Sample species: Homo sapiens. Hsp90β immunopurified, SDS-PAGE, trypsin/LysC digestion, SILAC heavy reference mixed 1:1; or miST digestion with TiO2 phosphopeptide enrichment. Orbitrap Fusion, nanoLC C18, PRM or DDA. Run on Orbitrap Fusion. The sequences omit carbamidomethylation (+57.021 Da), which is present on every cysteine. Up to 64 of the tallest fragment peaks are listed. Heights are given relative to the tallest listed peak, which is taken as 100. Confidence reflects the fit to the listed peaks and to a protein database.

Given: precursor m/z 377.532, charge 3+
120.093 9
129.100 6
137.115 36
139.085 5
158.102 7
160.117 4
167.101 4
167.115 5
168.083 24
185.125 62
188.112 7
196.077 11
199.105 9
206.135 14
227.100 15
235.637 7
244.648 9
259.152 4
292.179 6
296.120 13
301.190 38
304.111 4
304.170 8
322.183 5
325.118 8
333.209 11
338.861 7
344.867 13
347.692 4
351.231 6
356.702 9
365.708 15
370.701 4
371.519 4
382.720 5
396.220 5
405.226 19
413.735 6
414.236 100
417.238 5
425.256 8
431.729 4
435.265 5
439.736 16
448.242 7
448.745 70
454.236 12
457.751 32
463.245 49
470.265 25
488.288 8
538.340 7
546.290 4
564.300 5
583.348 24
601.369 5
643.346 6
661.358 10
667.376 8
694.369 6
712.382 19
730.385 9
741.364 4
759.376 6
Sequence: K(+8.01)S(+79.97)PEIHR(+10.01)R(+10.01)
Reliability: 99%
Molecular formula: C25[13C]18H76N7[15N]10O15P; Matched intensity: 47%; Order taken from the database: K1-S2
Assignments:
y1 +R(+10.01): 185.125
y2 +R(+10.01): 351.231
y3 +H: 488.288
y3²⁺: 244.648
y4 +I: 601.369
y4²⁺: 301.190
y5²⁺ +E: 365.708
y6²⁺ +P: 414.236
b2 +K(+8.01)S(+79.97): 304.111
y1-H2O: 167.115
y5-H2O²⁺: 356.702
y6-H2O²⁺: 405.226
y7-H3PO4²⁺: 448.745
b2-H3PO4: 206.135
parent-H3PO4³⁺: 344.867
internal PE-CO: 199.105
internal PE: 227.100
internal HR(+10.01): 304.170
internal EIHR(+10.01): 546.290
internal PEIHR(+10.01): 643.346